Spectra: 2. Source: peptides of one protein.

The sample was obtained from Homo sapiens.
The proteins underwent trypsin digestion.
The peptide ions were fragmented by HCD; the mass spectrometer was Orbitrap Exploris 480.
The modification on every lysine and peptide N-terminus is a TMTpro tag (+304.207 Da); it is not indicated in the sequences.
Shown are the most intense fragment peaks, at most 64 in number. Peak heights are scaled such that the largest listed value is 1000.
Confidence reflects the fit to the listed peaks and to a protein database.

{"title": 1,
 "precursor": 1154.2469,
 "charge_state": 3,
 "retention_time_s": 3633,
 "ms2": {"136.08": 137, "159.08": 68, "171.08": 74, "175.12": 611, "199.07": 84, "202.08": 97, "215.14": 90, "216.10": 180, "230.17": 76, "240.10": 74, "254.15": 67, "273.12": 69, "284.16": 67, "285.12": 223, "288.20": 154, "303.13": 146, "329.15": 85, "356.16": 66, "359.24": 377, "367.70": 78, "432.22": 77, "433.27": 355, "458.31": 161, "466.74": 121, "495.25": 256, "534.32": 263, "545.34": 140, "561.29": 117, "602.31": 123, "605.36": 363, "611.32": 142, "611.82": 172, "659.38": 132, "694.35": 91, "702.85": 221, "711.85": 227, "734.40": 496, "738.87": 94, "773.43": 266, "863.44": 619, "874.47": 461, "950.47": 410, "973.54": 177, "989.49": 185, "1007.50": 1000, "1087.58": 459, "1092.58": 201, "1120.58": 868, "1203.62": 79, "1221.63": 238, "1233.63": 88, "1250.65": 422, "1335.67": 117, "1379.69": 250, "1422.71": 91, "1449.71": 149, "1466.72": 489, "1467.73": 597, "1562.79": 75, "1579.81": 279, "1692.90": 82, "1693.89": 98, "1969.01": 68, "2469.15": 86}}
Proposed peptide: QTAEESGITNSASSTLLSEYNVTNNSVALR (99%)
Fragment annotation: {"b7": 1007.50, "b8": 1120.58, "b5": 863.44, "y1": 175.12, "y13 iso1": 1467.73, "b4": 734.40, "y13": 1466.72, "y8": 874.47, "y10": 1087.58, "y11": 1250.65, "b6": 950.47, "y3": 359.24, "b3": 605.36, "b1": 433.27, "y14": 1579.81, "y7": 773.43, "b2": 534.32, "y12": 1379.69, "b9": 1221.63, "internal TNS-H2O": 285.12, "a8": 1092.58, "b7-H2O": 989.49, "internal TN": 216.10, "y9": 973.54, "y4": 458.31, "y2": 288.20, "y13-NH3": 1449.71, "internal TNS": 303.13, "y5": 545.34, "Imm-Y": 136.08, "y6": 659.38, "b10": 1335.67, "y15 iso1": 1693.89, "internal NS": 202.08, "b11": 1422.71, "internal IT": 215.14, "y15": 1692.90, "b9-H2O": 1203.62, "internal NSA": 273.12, "internal SA": 159.08}

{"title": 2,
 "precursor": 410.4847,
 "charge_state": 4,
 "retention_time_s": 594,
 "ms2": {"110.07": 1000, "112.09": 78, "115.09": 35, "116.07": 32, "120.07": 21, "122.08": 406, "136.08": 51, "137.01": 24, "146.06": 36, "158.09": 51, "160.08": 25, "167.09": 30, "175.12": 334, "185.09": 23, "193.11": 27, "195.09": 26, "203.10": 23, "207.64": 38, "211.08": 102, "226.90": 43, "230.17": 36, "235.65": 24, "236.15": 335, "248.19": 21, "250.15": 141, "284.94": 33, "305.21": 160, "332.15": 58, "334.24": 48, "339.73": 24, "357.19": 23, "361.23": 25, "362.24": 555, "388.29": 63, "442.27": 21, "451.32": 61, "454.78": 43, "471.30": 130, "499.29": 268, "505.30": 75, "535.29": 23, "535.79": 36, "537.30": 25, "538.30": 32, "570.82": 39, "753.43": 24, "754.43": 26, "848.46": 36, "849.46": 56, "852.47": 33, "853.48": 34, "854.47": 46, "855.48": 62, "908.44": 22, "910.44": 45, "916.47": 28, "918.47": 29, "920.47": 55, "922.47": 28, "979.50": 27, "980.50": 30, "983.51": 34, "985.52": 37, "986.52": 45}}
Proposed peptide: GHMTTEAKR (99%)
Fragment annotation: {"Imm-H": 110.07, "b1": 362.24, "y1": 175.12, "b2": 499.29, "whole tag": 305.21, "b2²⁺": 250.15, "a2": 471.30, "Imm-R-NH3": 112.09, "y6²⁺": 505.30, "y1-NH3": 158.09, "a1": 334.24, "y5²⁺": 454.78, "y7²⁺": 570.82, "y3²⁺": 339.73, "b4-H2O²⁺": 357.19, "internal TT": 203.10, "internal TT-H2O": 185.09}

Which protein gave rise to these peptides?
Cell division cycle 5-like protein (CDC5L, Q99459).

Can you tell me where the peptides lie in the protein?
QTAEESGITNSASSTLLSEYNVTNNSVALR (322-351), GHMTTEAKR (701-709).

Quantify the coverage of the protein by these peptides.
The coverage comes to 39 of 802 residues, or 5%.